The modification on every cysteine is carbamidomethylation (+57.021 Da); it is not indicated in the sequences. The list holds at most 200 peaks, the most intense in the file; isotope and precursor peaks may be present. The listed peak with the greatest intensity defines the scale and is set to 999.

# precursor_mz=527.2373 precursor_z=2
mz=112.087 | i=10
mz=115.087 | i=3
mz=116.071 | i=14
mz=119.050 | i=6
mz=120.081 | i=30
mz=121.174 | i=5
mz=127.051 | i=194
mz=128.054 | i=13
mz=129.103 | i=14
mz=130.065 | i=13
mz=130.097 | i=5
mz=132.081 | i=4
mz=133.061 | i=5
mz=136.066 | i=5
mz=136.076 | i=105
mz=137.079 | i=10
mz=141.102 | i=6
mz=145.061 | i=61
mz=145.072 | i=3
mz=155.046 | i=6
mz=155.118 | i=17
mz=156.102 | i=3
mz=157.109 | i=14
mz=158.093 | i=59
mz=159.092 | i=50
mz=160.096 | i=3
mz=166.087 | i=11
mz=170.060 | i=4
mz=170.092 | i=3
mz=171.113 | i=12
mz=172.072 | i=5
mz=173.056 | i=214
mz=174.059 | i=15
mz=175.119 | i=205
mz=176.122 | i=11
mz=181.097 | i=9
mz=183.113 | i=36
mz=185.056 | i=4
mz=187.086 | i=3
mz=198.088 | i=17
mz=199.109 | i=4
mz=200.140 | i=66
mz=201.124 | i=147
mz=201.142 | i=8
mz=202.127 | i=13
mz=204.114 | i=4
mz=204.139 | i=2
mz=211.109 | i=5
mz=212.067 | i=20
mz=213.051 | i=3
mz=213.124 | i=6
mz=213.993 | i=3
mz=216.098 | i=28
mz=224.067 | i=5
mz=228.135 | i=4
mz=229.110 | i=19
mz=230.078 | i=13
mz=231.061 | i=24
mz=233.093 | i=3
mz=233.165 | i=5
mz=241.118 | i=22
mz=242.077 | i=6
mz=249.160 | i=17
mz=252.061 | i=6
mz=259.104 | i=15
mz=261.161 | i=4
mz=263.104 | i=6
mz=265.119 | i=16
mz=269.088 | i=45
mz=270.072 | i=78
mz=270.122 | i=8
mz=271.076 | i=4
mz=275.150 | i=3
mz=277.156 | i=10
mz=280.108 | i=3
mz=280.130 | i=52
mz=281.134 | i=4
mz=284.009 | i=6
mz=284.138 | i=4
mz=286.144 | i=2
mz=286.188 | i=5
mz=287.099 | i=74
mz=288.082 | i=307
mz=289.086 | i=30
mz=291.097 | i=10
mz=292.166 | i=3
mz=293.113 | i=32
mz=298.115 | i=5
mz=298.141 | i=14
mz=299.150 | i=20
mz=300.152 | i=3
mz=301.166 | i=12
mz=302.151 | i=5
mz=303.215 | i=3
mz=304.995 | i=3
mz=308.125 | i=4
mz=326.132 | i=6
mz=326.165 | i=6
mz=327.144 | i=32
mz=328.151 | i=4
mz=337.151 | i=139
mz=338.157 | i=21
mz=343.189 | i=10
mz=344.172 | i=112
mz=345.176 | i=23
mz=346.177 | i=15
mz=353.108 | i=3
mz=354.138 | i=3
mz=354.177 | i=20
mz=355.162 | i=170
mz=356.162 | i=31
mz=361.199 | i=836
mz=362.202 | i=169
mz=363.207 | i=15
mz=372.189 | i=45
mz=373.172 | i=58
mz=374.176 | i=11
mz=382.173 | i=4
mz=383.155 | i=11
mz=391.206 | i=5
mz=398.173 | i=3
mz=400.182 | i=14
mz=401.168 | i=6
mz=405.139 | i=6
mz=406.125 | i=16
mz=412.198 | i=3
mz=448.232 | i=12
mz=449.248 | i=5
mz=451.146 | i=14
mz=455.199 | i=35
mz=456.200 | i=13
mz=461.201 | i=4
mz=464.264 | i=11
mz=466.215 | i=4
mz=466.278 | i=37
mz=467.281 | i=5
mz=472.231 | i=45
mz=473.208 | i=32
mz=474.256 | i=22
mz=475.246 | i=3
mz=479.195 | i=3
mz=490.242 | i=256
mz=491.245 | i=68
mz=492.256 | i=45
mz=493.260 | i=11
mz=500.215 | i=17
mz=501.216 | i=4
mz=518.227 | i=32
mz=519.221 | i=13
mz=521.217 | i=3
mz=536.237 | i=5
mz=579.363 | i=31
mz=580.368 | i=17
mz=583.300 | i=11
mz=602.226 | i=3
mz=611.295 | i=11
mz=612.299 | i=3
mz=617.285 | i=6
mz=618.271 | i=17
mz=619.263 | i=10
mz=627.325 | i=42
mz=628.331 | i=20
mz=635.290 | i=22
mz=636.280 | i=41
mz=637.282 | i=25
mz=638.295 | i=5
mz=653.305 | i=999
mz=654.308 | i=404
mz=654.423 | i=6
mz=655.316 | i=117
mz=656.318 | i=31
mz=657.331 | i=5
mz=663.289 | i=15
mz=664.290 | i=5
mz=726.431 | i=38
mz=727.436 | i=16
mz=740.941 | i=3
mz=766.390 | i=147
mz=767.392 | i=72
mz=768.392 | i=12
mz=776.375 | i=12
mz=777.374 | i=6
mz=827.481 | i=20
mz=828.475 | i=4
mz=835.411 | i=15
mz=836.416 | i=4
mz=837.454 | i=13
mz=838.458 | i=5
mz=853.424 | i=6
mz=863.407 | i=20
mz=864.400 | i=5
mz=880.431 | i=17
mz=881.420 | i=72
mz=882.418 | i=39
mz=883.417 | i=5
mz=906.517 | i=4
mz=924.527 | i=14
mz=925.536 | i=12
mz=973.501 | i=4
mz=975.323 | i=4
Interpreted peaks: 175.12 y1 | 361.20 y2 | 490.24 y3 | 653.31 y4 | 766.39 y5 | 881.42 y6 | 173.06 b2 | 288.08 b3 | 401.17 b4 | 157.11 y1-H2O | 158.09 y1-NH3 | 343.19 y2-H2O | 344.17 y2-NH3 | 472.23 y3-H2O | 635.29 y4-H2O | 636.28 y4-NH3 | 863.41 y6-H2O | 155.05 b2-H2O | 270.07 b3-H2O | 383.16 b4-H2O | 145.06 a2 | 373.17 a4 | 518.23 precursor-H2O++ | 231.06 int. DN(+0.98) | 249.16 int. IY-CO | 265.12 int. YE-CO | 277.16 int. IY | 293.11 int. YE | 479.20 int. YEW | 112.09 imm R-NH3 | 136.08 imm Y | 159.09 imm W | 137.08 imm Y 13C | 160.10 imm W 13C | 174.06 b2 13C | 176.12 y1 13C | 271.08 b3-H2O 13C | 289.09 b3 13C | 345.18 y2-NH3 13C | 362.20 y2 13C | 363.21 y2 13C2 | 374.18 a4 13C | 491.25 y3 13C | 637.28 y4-NH3 13C | 654.31 y4 13C | 655.32 y4 13C2 | 656.32 y4 13C3 | 767.39 y5 13C | 768.39 y5 13C2 | 882.42 y6 13C | 883.42 y6 13C2
Best candidate: GDN(+0.98)IYEWR
Assignment confidence: tentative
Not ruled out: GDNIYEWR as its M+1 isotope - tentative
The extra dalton could be deamidation or an isotope peak.

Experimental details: The sample comes from Homo sapiens. Proteolysis was carried out with trypsin. Fragmentation type: HCD.